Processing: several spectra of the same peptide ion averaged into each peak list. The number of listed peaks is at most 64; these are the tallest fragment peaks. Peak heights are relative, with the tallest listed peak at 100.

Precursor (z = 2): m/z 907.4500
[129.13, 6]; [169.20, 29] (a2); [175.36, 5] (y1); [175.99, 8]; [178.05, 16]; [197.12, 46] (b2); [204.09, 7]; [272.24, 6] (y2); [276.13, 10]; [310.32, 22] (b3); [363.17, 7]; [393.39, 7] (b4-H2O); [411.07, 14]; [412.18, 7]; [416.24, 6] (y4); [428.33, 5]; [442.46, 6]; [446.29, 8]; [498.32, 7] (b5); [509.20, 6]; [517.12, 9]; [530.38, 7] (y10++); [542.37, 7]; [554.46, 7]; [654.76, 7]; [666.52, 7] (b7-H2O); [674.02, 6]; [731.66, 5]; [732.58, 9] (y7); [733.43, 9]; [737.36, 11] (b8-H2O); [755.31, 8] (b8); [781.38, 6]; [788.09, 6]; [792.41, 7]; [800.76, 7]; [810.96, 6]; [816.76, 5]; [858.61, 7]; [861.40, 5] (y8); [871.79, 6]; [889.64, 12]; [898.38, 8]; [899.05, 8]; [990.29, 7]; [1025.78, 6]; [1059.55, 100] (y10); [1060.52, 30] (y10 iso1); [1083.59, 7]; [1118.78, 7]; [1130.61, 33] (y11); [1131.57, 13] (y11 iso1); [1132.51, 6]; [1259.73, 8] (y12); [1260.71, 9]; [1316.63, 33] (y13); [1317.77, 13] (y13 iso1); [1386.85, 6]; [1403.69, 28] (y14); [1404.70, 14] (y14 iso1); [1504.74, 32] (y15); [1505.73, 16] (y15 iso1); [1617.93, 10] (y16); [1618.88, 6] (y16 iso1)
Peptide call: PVLTSGEAPTETNTSGPR
Match probability: 99%
Modifications: none
Chemical formula: C75H124N22O30
Calculated mass: 1812.8854 Da
Bonds covered: 12 of 17
Order not shown by the fragments: P1-V2, P9-T10, T12-T14, S15-G16

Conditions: The biological material was derived from Zea mays. Spectra were acquired by HCD fragmentation. Low-resolution MS/MS; allow 0.5 m/z on fragment masses.